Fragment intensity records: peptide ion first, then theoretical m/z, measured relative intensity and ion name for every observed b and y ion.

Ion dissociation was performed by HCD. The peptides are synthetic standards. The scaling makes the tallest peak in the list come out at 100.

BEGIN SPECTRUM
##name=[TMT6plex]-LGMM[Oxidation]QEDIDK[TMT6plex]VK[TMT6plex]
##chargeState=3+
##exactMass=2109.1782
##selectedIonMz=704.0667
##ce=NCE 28
#m/z	Height (%)	Annotation
343.254	14	b1
376.276	14	y1
400.276	3	b2
416.805	100	y3++
474.318	6	y4++
475.344	5	y2
530.860	65	y5++
588.374	12	y6++
652.895	3	y7++
678.352	1	b4
716.924	4	y8++
790.442	1	y9++
818.428	4	b10++
832.602	1	y3
867.962	6	b11++
884.473	10	y11++
1050.480	8	b7
1278.591	6	b9
END SPECTRUM

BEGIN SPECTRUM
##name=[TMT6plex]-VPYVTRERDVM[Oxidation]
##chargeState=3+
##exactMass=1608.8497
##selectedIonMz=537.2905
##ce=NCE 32
#m/z	Height (%)	Annotation
166.053	30	y1
265.122	5	y2
329.239	48	b1
426.291	2	b2
473.290	100	b6++
536.250	7	y4
537.811	39	b7++
589.355	80	b3
641.316	30	y10++
673.375	11	b9++
688.423	20	b4
722.909	14	b10++
END SPECTRUM

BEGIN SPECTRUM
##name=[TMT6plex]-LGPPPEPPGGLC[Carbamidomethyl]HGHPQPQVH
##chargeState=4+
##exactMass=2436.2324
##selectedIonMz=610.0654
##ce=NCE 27
#m/z	Height (%)	Annotation
156.077	9	y1
255.145	3	y2
343.254	2	b1
353.188	4	y6++
400.276	34	b2
480.257	8	y4
497.328	10	b3
507.577	8	y14+++
539.928	100	y15+++
594.381	2	b4
610.649	4	b16+++
683.825	2	y12++
705.368	6	y6
712.336	5	y13++
760.862	31	y14++
809.389	38	y15++
820.477	52	b6
922.436	4	y17++
1366.643	1	y12
END SPECTRUM

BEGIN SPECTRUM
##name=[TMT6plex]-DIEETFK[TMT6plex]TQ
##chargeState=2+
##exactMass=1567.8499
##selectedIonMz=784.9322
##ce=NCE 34
#m/z	Height (%)	Annotation
147.076	14	y1
248.124	3	y2
345.197	100	b1
458.281	25	b2
587.324	40	b3
605.382	24	y3
661.374	45	b7++
711.898	32	b8++
716.366	33	b4
752.450	54	y4
817.414	29	b5
853.498	20	y5
964.482	14	b6
982.541	20	y6
1111.583	19	y7
1224.667	13	y8
END SPECTRUM

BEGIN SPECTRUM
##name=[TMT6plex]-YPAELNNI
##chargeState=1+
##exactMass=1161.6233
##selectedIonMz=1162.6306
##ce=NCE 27
#m/z	Height (%)	Annotation
360.188	4	y3
393.234	91	b1
473.272	3	y4
490.286	6	b2
561.323	20	b3
690.366	63	b4
770.404	100	y7
803.450	50	b5
917.493	33	b6
1031.536	30	b7
END SPECTRUM

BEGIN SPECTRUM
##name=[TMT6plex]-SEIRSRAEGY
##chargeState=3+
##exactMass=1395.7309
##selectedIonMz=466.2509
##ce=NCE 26
#m/z	Height (%)	Annotation
182.081	6	y1
239.103	6	y2
317.202	1	b1
358.219	3	b4++
446.245	52	b2
476.254	100	y8++
559.329	1	b3
682.315	4	y6
END SPECTRUM

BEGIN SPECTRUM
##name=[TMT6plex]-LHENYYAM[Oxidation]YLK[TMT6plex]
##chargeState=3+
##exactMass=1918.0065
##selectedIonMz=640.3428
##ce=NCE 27
#m/z	Height (%)	Annotation
305.182	3	b3++
326.715	2	y3++
343.254	2	b1
362.203	47	b4++
376.276	63	y1
400.233	17	y4++
435.751	8	y5++
443.735	100	b5++
480.313	5	b2
489.360	67	y2
517.283	5	y6++
525.266	48	b6++
560.785	75	b7++
598.815	1	y7++
609.356	6	b3
634.303	66	b8++
652.423	55	y3
715.834	9	b9++
723.399	8	b4
799.459	20	y4
870.496	20	y5
886.462	13	b5
1033.559	4	y6
1049.525	8	b6
1120.562	7	b7
1267.598	1	b8
END SPECTRUM

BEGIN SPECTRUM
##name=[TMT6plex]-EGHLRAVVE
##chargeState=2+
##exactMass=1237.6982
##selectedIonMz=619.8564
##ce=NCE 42
#m/z	Height (%)	Annotation
148.060	16	y1
247.129	11	y2
333.692	5	b4++
359.213	27	b1
411.743	66	b5++
412.243	18	y7++
416.234	23	b2
417.234	7	y4
447.261	25	b6++
496.796	36	b7++
546.330	14	b8++
553.293	100	b3
573.336	14	y5
666.377	27	b4
686.420	14	y6
823.478	11	y7
880.500	80	y8
893.515	5	b6
END SPECTRUM

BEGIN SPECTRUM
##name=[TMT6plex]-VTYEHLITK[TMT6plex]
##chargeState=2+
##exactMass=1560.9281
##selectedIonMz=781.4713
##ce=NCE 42
#m/z	Height (%)	Annotation
329.239	73	b1
376.276	52	y1
420.779	2	y5++
430.229	13	b5++
430.286	62	b2
477.323	79	y2
590.407	62	y3
593.350	34	b3
703.492	33	y4
722.392	100	b4
840.550	21	y5
859.451	64	b5
969.593	5	y6
972.535	23	b6
1085.619	8	b7
1132.656	3	y7
1186.667	1	b8
1233.704	4	y8
END SPECTRUM

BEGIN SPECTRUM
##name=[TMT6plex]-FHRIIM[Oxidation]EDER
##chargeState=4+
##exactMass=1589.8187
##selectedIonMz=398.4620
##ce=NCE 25
#m/z	Height (%)	Annotation
175.119	20	y1
210.098	2	y3++
224.138	5	b3+++
257.652	5	b2++
261.832	11	b4+++
299.527	35	b5+++
304.162	85	y2
335.703	47	b3++
348.137	2	y5++
348.539	57	b6+++
377.239	6	b1
391.553	8	b7+++
392.245	39	b4++
405.536	2	y9+++
419.188	42	y3
429.895	10	b8+++
448.787	100	b5++
514.298	2	b2
522.305	39	b6++
539.271	6	y8++
548.231	34	y4
586.826	13	b7++
644.339	3	b8++
695.266	4	y5
END SPECTRUM

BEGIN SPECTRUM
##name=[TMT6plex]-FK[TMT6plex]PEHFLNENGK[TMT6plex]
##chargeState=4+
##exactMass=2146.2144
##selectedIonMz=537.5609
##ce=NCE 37
#m/z	Height (%)	Annotation
366.555	27	b5+++
367.752	9	b2++
376.276	7	y1
377.239	1	b1
415.578	7	b6+++
433.297	25	y2
453.273	2	b7+++
480.800	73	b4++
491.287	4	b8+++
534.301	2	b9+++
547.340	20	y3
549.329	100	b5++
622.863	15	b6++
676.383	9	y4
679.405	4	b7++
734.497	2	b2
736.427	4	b8++
790.426	14	y5
886.480	2	b11++
903.510	2	y6
960.592	3	b4
END SPECTRUM